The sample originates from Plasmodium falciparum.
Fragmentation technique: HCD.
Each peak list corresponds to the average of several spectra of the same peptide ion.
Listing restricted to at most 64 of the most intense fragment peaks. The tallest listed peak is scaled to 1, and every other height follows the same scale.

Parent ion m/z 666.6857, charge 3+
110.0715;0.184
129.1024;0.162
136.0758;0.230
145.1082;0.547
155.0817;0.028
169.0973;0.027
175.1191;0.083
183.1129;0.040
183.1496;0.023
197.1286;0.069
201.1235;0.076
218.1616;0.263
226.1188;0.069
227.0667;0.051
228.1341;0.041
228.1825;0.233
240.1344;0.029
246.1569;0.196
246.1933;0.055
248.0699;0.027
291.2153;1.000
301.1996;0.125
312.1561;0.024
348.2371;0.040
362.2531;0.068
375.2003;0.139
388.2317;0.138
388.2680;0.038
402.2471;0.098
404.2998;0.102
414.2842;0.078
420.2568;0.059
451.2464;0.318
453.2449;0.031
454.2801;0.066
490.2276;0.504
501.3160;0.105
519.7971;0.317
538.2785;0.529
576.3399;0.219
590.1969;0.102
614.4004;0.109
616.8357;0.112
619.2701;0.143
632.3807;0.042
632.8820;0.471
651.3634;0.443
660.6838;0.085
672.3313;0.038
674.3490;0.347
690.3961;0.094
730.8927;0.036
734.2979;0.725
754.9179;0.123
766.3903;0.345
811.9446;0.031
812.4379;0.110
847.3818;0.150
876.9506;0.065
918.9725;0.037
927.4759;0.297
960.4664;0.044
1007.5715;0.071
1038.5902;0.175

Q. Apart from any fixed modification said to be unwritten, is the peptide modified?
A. Yes, this peptide has an iTRAQ 4-plex tag on the N-terminus, an iTRAQ 4-plex tag on K8, carbamidomethylation on C12 and an iTRAQ 4-plex tag on K13.

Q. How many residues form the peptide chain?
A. It contains 13 residues.

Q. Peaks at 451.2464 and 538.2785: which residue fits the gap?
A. Measured gap 87.0321 versus residue mass 87.0320: a match to serine (S).

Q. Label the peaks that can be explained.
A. {"cleaved tag": 145.1082, "int IS-H2O": 183.1129, "int IS": 201.1235, "a1": 218.1616, "b1": 246.1569, "int SC[Carbamidomethyl]": 248.0699, "y1": 291.2153, "b2": 375.2003, "int K[iTRAQ4plex]D": 388.2317, "y2": 451.2464, "b3": 490.2276, "int IK[iTRAQ4plex]D": 501.3160, "y6^2": 519.7971, "y3": 538.2785, "y7^2": 576.3399, "int DIIK[iTRAQ4plex]": 614.4004, "b8^2": 616.8357, "b4": 619.2701, "y8^2": 632.8820, "y4": 651.3634, "precursor-H2O^3": 660.6838, "b9^2": 674.3490, "y9^2": 690.3961, "b10^2": 730.8927, "b5": 734.2979, "y10^2": 754.9179, "y5": 766.3903, "y11^2": 812.4379, "b6": 847.3818, "y12^2": 876.9506, "b7": 960.4664, "y6": 1038.5902}

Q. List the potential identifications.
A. {"[iTRAQ4plex]-TEDEDIIK[iTRAQ4plex]DISC[Carbamidomethyl]K[iTRAQ4plex]": 0.99}

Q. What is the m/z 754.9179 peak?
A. The identity of the m/z 754.9179 peak is y10^2: the last 10 residues (EDIIKDISCK), charge 2+.

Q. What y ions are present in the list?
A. y1, y2, y3, y4, y5, y6, y7, y8, y9, y10, y11 and y12.

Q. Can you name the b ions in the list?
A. b1, b2, b3, b4, b5, b6, b7, b8, b9 and b10.